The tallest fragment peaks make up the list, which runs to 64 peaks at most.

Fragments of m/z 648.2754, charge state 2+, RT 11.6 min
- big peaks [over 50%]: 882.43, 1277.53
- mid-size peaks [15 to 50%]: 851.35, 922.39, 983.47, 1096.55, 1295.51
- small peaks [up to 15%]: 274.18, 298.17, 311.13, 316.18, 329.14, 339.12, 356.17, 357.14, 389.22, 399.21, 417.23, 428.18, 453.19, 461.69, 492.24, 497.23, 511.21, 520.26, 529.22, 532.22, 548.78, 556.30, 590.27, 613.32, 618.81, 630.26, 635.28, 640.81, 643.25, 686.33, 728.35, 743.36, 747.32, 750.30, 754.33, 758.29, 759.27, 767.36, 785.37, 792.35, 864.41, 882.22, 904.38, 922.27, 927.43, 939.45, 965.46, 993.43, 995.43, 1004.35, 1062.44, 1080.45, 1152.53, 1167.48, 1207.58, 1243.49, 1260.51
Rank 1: QSSAATDDMDVR
Est. probability: 0.99
Runners-up: none close
Modifications: none | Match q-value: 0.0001 | Protein match: choline-phosphate cytidylyltransferase (PDIGIT_LOCUS11350, A0A9W4XNP4) | Position in protein: 600-611 | Protein's organism: Periconia digitata | Order not shown by the fragments: V11-R12
Peaks accounted for: [(274.18, "y2"), (389.22, "y3"), (520.26, "y4"), (635.28, "y5"), (750.30, "y6"), (851.35, "y7"), (922.39, "y8"), (461.69, "y8 2+"), (993.43, "y9"), (1080.45, "y10"), (1167.48, "y11"), (904.38, "y8-H2O"), (453.19, "y8-NH3 2+"), (1062.44, "y10-H2O"), (532.22, "y10-NH3 2+"), (357.14, "b4-NH3"), (428.18, "b5-NH3"), (529.22, "b6-NH3"), (643.25, "b7-H2O"), (758.29, "b8-H2O"), (759.27, "b8-NH3"), (1004.35, "b10-H2O")]

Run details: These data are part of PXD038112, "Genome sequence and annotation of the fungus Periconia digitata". Sample species: Periconia digitata. The sample: strain: Y3 (CNCM I-4278); material: mycelium. The sample was digested using trypsin. Measured on timsTOF Pro.